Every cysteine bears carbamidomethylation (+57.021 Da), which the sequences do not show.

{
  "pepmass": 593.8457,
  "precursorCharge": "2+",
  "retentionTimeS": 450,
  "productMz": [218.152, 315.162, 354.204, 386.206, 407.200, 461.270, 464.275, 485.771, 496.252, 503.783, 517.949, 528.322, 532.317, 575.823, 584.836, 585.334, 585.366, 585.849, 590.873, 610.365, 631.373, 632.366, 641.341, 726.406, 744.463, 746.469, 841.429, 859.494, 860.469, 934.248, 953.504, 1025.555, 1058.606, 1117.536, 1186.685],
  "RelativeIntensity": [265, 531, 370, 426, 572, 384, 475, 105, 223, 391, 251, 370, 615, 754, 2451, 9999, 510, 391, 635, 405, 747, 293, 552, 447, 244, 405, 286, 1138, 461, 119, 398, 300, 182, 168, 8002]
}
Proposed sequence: QAKDIVADKAK (99%)
Theoretical neutral mass: 1185.6717 Da
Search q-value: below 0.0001
From protein: Small ribosomal subunit protein uS2 (rpsB, A5FJG9)
Protein's organism: Flavobacterium johnsoniae
Precursor neutral mass: 1185.677 Da
Order taken from the database: A2-K3, A10-K11
Explained peaks: y(2) at 218.152; y(4) at 461.270; y(5) at 532.317; precursor-18^2 at 584.836; precursor-17^2 at 585.334; y(6) at 631.373; b(7) at 726.406; y(7) at 744.463; b(8) at 841.429; y(8) at 859.494; y(10) at 1058.606

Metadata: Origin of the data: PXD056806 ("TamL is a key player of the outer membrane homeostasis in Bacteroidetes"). Organism(s): Flavobacterium johnsoniae. Recorded for this sample: medium: CYE medium. Peptides were produced with trypsin as the protease. What were the spectra measured on? timsTOF Pro.